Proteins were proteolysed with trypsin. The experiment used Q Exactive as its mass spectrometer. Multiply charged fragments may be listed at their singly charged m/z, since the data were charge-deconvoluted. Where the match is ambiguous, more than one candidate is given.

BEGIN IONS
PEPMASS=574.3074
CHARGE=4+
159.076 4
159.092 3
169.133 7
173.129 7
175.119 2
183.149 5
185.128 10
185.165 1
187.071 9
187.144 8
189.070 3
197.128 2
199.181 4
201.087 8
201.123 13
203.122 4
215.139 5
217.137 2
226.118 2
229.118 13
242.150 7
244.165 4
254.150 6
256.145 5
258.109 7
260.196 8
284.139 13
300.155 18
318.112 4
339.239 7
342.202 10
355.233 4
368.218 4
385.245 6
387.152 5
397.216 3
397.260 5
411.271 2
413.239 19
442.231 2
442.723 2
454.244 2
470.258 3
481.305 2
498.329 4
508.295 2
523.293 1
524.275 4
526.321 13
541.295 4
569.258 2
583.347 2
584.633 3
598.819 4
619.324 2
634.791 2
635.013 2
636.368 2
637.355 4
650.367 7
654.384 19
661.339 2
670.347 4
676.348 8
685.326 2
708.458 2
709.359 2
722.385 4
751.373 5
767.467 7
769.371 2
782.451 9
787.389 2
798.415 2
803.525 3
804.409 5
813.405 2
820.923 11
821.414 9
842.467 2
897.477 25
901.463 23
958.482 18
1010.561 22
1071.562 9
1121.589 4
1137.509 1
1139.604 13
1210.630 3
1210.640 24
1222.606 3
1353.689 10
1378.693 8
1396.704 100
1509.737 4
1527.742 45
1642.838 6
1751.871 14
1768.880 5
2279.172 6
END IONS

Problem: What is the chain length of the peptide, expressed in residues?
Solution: Residues: 20.

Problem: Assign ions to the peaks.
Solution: {"260.20": "y2", "397.26": "y3", "782.45": "y6", "897.48": "y7", "1010.56": "y8", "1139.60": "y9", "1210.64": "y10", "670.35": "y11²⁺", "1396.70": "y12", "1527.74": "y13", "820.92": "y14²⁺", "185.13": "b2", "300.16": "b3", "413.24": "b4", "526.32": "b5", "654.38": "b6", "767.47": "b7", "1121.59": "y9-H2O", "661.34": "y11-H2O²⁺", "1378.69": "y12-H2O", "1509.74": "y13-H2O", "636.37": "b6-H2O", "637.36": "b6-NH3", "1751.87": "b16-NH3", "385.25": "a4", "498.33": "a5", "159.08": "internal-GE-CO", "187.07": "internal-GE", "189.07": "internal-MG", "201.09": "internal-EA", "201.12": "internal-LD-CO", "229.12": "internal-LD", "242.15": "internal-LQ", "258.11": "internal-GEA", "318.11": "internal-MGE", "342.20": "internal-LDL", "355.23": "internal-LLQ", "387.15": "internal-GEAE", "470.26": "internal-DLLQ"}

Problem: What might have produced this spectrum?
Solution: ALDLLQLMGEAEIDQKEHLK
ID confidence: 99%